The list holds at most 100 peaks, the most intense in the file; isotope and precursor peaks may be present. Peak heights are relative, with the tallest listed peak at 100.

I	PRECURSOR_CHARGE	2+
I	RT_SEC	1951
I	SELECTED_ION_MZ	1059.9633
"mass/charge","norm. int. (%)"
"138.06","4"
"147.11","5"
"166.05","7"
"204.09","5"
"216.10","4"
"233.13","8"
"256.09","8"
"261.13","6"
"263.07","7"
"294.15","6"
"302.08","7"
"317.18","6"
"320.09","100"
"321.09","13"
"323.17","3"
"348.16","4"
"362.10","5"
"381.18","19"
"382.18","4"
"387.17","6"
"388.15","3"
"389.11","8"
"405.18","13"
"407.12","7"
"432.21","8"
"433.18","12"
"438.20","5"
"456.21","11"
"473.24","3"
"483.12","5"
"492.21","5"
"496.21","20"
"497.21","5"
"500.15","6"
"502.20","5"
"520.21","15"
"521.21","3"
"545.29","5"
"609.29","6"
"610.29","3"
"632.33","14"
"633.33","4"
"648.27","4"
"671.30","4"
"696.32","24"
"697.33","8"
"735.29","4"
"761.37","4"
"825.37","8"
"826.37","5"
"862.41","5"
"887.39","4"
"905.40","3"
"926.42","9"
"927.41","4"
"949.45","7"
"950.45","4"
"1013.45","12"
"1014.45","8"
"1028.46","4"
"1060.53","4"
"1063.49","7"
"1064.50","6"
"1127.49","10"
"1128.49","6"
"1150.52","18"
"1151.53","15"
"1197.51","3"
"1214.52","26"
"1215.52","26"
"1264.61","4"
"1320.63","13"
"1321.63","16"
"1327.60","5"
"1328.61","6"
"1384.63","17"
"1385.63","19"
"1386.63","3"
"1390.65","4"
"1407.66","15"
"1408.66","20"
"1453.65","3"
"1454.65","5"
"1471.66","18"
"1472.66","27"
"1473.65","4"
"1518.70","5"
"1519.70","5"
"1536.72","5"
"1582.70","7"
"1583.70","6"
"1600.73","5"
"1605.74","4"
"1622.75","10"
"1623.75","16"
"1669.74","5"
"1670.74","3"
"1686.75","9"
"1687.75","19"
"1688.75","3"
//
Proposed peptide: GDM(ox)ISQSGLSNSTESLDSM(ox)K
Assignment confidence: secure, 99%
Molecular formula: C82H139N23O38S2; Calculated monoisotopic mass: 2117.9093 Da; Protein match: Disks large-associated protein 1 (Dlgap1, Q9D415); Protein positions: 594-613; Protein's organism: Mus musculus; Precursor neutral mass: 2117.912 Da; Order taken from the database: G1-M3
Fragment assignments: 147.11 y1; 216.10 int SQ; 233.13 int M(ox)I-28; 256.09 b3-64; 261.13 int M(ox)I; 263.07 int DM(ox); 294.15 y2; 302.08 b3-18; 317.18 y3-64; 320.09 b3; 321.09 b3 iso1; 348.16 int M(ox)IS; 381.18 y3; 382.18 y3 iso1; 405.18 a4; 432.21 y4-64; 433.18 b4; 456.21 b5-64; 492.21 a5; 496.21 y4; 497.21 y4 iso1; 502.20 b5-18; 520.21 b5; 521.21 b5 iso1; 545.29 y5-64; 609.29 y5; 610.29 y5 iso1; 632.33 y6-64; 633.33 y6-64 iso1; 648.27 b6; 671.30 b7-64; 696.32 y6; 697.33 y6 iso1; 735.29 b7; 761.37 y7-64; 825.37 y7; 826.37 y7 iso1; 862.41 y8-64; 887.39 b9-18; 905.40 b9; 926.42 y8; 927.41 y8 iso1; 949.45 y9-64; 950.45 y9-64 iso1; 1013.45 y9; 1014.45 y9 iso1; 1063.49 y10-64; 1064.50 y10-64 iso1; 1127.49 y10; 1128.49 y10 iso1; 1150.52 y11-64; 1151.53 y11-64 iso1; 1214.52 y11; 1215.52 y11 iso1; 1320.63 y13-64; 1321.63 y13-64 iso1; 1327.60 y12; 1328.61 y12 iso1; 1384.63 y13; 1385.63 y13 iso1; 1386.63 y13 iso2; 1407.66 y14-64; 1408.66 y14-64 iso1; 1453.65 y14-18; 1454.65 y14-18 iso1; 1471.66 y14; 1472.66 y14 iso1; 1473.65 y14 iso2; 1582.70 y15-17; 1583.70 y15-17 iso1; 1622.75 y16-64; 1623.75 y16-64 iso1; 1686.75 y16

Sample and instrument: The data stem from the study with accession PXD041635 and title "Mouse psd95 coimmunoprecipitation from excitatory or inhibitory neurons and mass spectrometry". The sample material stems from Mus musculus. Sample details: genotype: PSD95-GFP knock-in, Cre in CaMKII excitatory neurons; neuron type: excitatory; extract: GFP nanobody pull-down of PSD95 complexes. Cleaved with trypsin. Run on LTQ, fragmented with HCD.